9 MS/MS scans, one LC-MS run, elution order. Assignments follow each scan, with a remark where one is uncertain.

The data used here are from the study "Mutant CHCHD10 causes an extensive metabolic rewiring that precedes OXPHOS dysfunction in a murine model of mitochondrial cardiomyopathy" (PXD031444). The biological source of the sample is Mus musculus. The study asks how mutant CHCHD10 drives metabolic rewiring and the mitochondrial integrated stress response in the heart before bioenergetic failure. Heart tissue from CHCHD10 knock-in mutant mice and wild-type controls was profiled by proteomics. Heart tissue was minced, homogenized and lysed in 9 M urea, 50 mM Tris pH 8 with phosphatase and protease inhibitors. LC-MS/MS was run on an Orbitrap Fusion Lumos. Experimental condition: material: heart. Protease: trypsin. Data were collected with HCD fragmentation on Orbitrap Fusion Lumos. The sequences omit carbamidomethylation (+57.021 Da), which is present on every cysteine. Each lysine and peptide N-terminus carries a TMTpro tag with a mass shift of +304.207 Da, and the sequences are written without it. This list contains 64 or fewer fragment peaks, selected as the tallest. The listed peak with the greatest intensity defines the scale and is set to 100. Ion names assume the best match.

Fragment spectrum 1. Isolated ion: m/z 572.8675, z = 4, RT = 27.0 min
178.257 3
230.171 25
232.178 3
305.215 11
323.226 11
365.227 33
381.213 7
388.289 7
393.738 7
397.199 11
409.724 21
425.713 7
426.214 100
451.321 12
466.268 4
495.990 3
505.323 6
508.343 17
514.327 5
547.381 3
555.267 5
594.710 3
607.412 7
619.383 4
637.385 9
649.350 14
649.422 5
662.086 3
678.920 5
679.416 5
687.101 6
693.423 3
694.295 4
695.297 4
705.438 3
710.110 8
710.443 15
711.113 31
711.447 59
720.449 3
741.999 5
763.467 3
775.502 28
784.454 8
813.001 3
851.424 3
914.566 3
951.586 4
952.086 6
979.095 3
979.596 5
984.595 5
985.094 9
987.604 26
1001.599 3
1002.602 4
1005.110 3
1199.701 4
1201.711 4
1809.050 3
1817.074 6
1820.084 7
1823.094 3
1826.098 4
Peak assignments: [(451.32, "y1 +K"), (508.34, "y2 +G"), (607.41, "y3 +V"), (775.50, "y5 +PA"), (649.35, "b4"), (505.32, "b6(3+) +KK"), (305.22, "intact tag")]
Top hit: GTADKKPAVGK - 0.90
Calculated monoisotopic mass: 2287.4370 Da

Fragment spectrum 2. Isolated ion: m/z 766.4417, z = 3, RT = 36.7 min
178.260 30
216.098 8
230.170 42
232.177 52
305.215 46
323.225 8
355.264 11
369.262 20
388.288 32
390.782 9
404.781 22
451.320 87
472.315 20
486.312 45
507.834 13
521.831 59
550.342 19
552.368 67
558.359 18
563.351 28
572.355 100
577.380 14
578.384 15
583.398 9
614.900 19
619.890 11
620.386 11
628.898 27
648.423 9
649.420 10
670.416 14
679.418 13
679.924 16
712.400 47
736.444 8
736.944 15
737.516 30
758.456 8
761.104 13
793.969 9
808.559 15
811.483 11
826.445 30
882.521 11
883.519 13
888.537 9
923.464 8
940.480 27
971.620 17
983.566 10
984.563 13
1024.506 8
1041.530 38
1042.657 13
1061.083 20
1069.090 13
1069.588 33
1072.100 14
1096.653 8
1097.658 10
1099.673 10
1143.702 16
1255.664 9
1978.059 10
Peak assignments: [(451.32, "y1 +K"), (552.37, "y2 +T"), (712.40, "y3 +C"), (826.45, "y4 +N"), (940.48, "y5 +N"), (1041.53, "y6 +T"), (1255.66, "y8 +TI"), (737.52, "b1 +K"), (369.26, "b1(2+)"), (808.56, "b2 +A"), (404.78, "b2(2+)"), (971.62, "b3 +Y"), (486.31, "b3(2+)"), (1042.66, "b4 +A"), (521.83, "b4(2+)"), (1143.70, "b5 +T"), (572.36, "b5(2+)"), (628.90, "b6(2+) +I"), (679.42, "b7(2+) +T"), (736.44, "b8(2+) +N"), (923.46, "y5-NH3"), (1024.51, "y6-NH3"), (563.35, "b5-H2O(2+)"), (619.89, "b6-H2O(2+)"), (620.39, "b6-NH3(2+)"), (670.42, "b7-H2O(2+)"), (216.10, "internal TN"), (305.22, "intact tag"), (679.92, "b7(2+) 13C"), (736.94, "b8(2+) 13C")]
Top hit: KAYATITNNCTK - 0.99
Calculated monoisotopic mass: 2296.3031 Da

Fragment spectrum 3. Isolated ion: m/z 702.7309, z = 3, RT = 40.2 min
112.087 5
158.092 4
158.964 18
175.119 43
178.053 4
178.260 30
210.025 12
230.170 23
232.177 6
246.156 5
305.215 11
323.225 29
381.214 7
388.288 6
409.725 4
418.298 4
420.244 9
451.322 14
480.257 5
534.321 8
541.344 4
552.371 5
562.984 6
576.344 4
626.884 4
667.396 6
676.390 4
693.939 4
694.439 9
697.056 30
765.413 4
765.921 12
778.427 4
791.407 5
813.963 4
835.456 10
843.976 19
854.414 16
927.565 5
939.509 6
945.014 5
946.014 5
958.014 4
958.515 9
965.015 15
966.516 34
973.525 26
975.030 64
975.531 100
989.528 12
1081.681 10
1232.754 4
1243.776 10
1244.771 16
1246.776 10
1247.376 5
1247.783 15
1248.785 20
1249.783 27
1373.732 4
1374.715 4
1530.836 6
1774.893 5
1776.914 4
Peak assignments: [(175.12, "y1 +R"), (246.16, "y2 +A"), (480.26, "y4 +FS"), (854.41, "y7 +PYN"), (1530.84, "y10 +PFK"), (765.92, "y10(2+)"), (843.98, "y11(2+) +R"), (562.98, "y11(3+)"), (420.24, "b1 +D"), (576.34, "b2 +R"), (626.88, "b5(2+) +PFK"), (813.96, "b8(2+) +PYN"), (158.09, "y1-NH3"), (835.46, "y11-NH3(2+)"), (958.01, "b11-NH3(2+)"), (697.06, "precursor-NH3(3+)"), (112.09, "R-NH3 immonium"), (305.22, "intact tag"), (958.52, "b11-NH3(2+) 13C")]
Top hit: DRPFKPYNFSAR - 0.99
Calculated monoisotopic mass: 2105.1667 Da

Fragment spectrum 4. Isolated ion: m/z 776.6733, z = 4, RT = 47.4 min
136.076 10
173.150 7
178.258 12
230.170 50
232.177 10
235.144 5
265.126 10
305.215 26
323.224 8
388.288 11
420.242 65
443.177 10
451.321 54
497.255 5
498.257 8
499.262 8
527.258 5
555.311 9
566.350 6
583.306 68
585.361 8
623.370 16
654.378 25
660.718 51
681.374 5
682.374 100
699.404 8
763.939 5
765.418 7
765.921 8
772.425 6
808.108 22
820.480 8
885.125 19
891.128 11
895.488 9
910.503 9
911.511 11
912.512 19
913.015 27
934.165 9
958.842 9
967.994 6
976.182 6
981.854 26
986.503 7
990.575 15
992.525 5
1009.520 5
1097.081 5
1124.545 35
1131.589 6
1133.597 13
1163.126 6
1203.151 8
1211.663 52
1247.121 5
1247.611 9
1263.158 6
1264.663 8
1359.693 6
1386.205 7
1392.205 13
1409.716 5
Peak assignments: [(451.32, "y1 +K"), (566.35, "y2 +D"), (623.37, "y3 +G"), (585.36, "y5(2+) +NK"), (763.94, "y8(2+) +EVE"), (820.48, "y9(2+) +L"), (990.58, "y12(2+) +SPR"), (660.72, "y12(3+)"), (1163.13, "y15(2+) +TED"), (1211.66, "y16(2+) +P"), (808.11, "y16(3+)"), (895.49, "y18(3+) +YV"), (420.24, "b1 +D"), (583.31, "b2 +Y"), (682.37, "b3 +V"), (1009.52, "b6 +PTE"), (1124.55, "b7 +D"), (967.99, "b14(2+)"), (885.13, "b18(3+)"), (1203.15, "y16-NH3(2+)"), (555.31, "a2"), (654.38, "a3"), (772.43, "precursor-NH3(4+)"), (443.18, "internal PTED"), (136.08, "Y immonium"), (305.22, "intact tag")]
Top hit: DYVPTEDSPRLEVENKGDK - 0.99
Calculated monoisotopic mass: 3102.6655 Da

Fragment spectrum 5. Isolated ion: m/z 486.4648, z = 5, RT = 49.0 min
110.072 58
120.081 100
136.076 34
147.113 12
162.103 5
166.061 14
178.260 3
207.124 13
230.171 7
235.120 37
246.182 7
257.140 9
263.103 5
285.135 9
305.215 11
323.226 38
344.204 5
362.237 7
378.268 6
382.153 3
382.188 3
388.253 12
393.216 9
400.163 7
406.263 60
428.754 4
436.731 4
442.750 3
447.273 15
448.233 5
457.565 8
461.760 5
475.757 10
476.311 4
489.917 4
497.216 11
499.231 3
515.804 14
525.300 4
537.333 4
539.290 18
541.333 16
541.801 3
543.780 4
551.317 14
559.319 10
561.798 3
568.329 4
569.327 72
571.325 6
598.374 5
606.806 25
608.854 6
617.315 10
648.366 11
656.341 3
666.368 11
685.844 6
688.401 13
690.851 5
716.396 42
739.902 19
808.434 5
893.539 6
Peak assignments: [(893.54, "y6"), (447.27, "y6(2+)"), (515.80, "y7(2+) +H"), (344.20, "y7(3+)"), (559.32, "y8(2+) +S"), (608.85, "y9(2+) +V"), (666.37, "y10(2+) +D"), (739.90, "y11(2+) +F"), (808.43, "y12(2+) +H"), (539.29, "y12(3+)"), (406.26, "b1 +T"), (569.33, "b2 +Y"), (716.40, "b3 +F"), (475.76, "b5(2+) +PH"), (606.81, "b7(2+) +FD"), (656.34, "b8(2+) +V"), (551.32, "b2-H2O"), (690.85, "b9-H2O(2+)"), (378.27, "a1"), (541.33, "a2"), (688.40, "a3"), (207.12, "internal PH-CO"), (235.12, "internal PH"), (257.14, "internal HF-CO"), (263.10, "internal FD"), (285.14, "internal HF"), (382.19, "internal FPH"), (400.16, "internal HFD"), (497.22, "internal PHFD"), (499.23, "internal HFDV"), (110.07, "H immonium"), (120.08, "F immonium"), (136.08, "Y immonium"), (305.22, "intact tag")]
Top hit: TYFPHFDVSHGSAQVK - 0.99
Calculated monoisotopic mass: 2427.2832 Da

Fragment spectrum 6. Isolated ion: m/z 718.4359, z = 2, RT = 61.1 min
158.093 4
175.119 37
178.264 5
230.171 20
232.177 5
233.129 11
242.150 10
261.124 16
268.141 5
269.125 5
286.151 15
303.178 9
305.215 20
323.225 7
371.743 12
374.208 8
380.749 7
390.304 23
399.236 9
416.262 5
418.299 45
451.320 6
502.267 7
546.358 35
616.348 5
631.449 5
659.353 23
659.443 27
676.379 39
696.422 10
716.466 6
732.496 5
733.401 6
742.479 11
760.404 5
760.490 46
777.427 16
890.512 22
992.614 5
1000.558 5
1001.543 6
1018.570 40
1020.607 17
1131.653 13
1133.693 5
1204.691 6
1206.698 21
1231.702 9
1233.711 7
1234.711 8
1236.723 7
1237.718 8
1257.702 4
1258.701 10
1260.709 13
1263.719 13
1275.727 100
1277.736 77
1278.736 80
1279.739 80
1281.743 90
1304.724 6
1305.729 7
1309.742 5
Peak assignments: [(175.12, "y1 +R"), (303.18, "y2 +Q"), (416.26, "y3 +I"), (676.38, "y5 +PY"), (777.43, "y6 +T"), (890.51, "y7 +L"), (1018.57, "y8 +Q"), (418.30, "b1 +L"), (546.36, "b2 +Q"), (659.44, "b3 +L"), (760.49, "b4 +T"), (1020.61, "b6 +PY"), (1133.69, "b7 +I"), (158.09, "y1-NH3"), (286.15, "y2-NH3"), (399.24, "y3-NH3"), (659.35, "y5-NH3"), (760.40, "y6-NH3"), (1000.56, "y8-H2O"), (1001.54, "y8-NH3"), (742.48, "b4-H2O"), (390.30, "a1"), (631.45, "a3"), (732.50, "a4"), (992.61, "a6"), (374.21, "internal PYI"), (502.27, "internal PYIQ"), (305.22, "intact tag")]
Top hit: LQLTPYIQR - 0.99
Calculated monoisotopic mass: 1434.8519 Da

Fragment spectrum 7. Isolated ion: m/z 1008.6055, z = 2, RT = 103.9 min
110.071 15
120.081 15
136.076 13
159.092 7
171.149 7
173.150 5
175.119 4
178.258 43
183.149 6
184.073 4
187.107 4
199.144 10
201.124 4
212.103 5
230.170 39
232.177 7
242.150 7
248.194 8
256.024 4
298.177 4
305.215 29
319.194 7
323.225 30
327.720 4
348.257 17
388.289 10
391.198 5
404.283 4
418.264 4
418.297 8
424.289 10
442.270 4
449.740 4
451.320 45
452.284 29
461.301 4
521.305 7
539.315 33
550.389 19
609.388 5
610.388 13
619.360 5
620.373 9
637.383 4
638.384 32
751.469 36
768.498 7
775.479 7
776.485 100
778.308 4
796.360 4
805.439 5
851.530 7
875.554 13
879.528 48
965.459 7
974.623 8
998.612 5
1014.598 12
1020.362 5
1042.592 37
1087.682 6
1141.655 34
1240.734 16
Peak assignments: [(451.32, "y1 +K"), (550.39, "y2 +V"), (776.49, "y4 +PE"), (875.55, "y5 +V"), (974.62, "y6 +V"), (452.28, "b1 +F"), (539.32, "b2 +S"), (638.38, "b3 +V"), (751.47, "b4 +L"), (879.53, "b5 +Q"), (1042.59, "b6 +Y"), (1141.66, "b7 +V"), (1240.73, "b8 +V"), (521.31, "b2-H2O"), (620.37, "b3-H2O"), (424.29, "a1"), (610.39, "a3"), (851.53, "a5"), (1014.60, "a6"), (171.15, "internal VV-CO"), (187.11, "internal SV"), (199.14, "internal VV"), (242.15, "internal LQ"), (391.20, "internal QYV"), (120.08, "F immonium"), (136.08, "Y immonium"), (305.22, "intact tag")]
Top hit: FSVLQYVVPEVK - 0.99
Calculated monoisotopic mass: 2015.1952 Da

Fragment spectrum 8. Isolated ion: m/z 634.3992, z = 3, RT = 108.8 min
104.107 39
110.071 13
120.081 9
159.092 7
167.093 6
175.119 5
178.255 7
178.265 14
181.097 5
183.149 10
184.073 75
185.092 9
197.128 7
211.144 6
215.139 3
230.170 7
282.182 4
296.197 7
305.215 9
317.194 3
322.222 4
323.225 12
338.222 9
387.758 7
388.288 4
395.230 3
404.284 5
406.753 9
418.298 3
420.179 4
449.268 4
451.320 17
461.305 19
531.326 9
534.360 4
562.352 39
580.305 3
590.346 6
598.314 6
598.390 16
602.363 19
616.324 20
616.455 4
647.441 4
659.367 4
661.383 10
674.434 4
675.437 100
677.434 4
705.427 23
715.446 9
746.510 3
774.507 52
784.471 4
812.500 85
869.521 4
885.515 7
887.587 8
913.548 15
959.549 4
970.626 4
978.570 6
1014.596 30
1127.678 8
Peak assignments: [(175.12, "y1 +R"), (317.19, "y3 +AA"), (531.33, "y5 +TL"), (602.36, "y6 +A"), (715.45, "y7 +L"), (812.50, "y8 +P"), (406.75, "y8(2+)"), (913.55, "y9 +T"), (1014.60, "y10 +T"), (1127.68, "y11 +L"), (449.27, "b2 +SG"), (562.35, "b3 +L"), (675.44, "b4 +L"), (774.51, "b5 +V"), (887.59, "b6 +L"), (970.63, "b7-H2O"), (534.36, "a3"), (647.44, "a4"), (746.51, "a5"), (183.15, "internal PL-CO"), (197.13, "internal LT-H2O"), (211.14, "internal PL"), (215.14, "internal LT"), (282.18, "internal PLA"), (305.22, "intact tag")]
Top hit: SGLLVLTTPLATLAAR - 0.99
Calculated monoisotopic mass: 1900.1682 Da

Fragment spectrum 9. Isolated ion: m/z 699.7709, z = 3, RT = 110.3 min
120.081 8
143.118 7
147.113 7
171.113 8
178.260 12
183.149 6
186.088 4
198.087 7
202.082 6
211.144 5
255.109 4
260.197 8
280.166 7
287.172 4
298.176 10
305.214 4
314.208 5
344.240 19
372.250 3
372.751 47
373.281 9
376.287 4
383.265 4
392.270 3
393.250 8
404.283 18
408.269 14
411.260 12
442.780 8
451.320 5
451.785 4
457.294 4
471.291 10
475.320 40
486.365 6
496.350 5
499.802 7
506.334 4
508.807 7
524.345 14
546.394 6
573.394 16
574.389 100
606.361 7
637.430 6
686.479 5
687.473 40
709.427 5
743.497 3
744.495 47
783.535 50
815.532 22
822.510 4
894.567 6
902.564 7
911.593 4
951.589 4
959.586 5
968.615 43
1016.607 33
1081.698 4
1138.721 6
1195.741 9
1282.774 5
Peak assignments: [(968.62, "y5"), (1081.70, "y6 +L"), (1195.74, "y7 +N"), (475.32, "b2 +LG"), (574.39, "b3 +V"), (902.56, "b6 +SIQ"), (1016.61, "b7 +N"), (951.59, "y5-NH3"), (546.39, "a3"), (305.21, "intact tag")]
Top hit: LGVSIQNLVKVYR - 0.60; alternatively LGVISQNLVKVYR - 0.30
The peaks leave doubt about the order of one residue pair.